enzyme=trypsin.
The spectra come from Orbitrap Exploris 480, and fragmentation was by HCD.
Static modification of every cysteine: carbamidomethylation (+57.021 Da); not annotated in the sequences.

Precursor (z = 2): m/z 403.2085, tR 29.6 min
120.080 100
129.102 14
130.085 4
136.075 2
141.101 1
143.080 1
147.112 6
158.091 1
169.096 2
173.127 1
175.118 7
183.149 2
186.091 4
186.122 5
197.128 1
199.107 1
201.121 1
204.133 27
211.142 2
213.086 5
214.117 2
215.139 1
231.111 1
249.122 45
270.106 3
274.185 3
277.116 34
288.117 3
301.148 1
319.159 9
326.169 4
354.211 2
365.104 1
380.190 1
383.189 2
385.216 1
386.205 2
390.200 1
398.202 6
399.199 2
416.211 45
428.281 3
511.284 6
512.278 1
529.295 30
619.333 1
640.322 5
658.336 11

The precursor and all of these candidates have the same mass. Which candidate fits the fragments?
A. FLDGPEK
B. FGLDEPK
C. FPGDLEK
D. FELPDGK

Option: D; peptide: FELPDGK.

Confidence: 0.99
What each peak is:
120.080 → immonium F
416.211 → y4
249.122 → a2
277.116 → b2
529.295 → y5
204.133 → y2
129.102 → y1-H2O
658.336 → y6
319.159 → y3
398.202 → y4-H2O
147.112 → y1
511.284 → y5-H2O
640.322 → y6-H2O
186.122 → y2-H2O
213.086 → PD internal
130.085 → y1-NH3
326.169 → LPD internal
270.106 → PDG internal
383.189 → LPDG internal
211.142 → LP internal
183.149 → LP-CO internal
390.200 → b3
301.148 → y3-H2O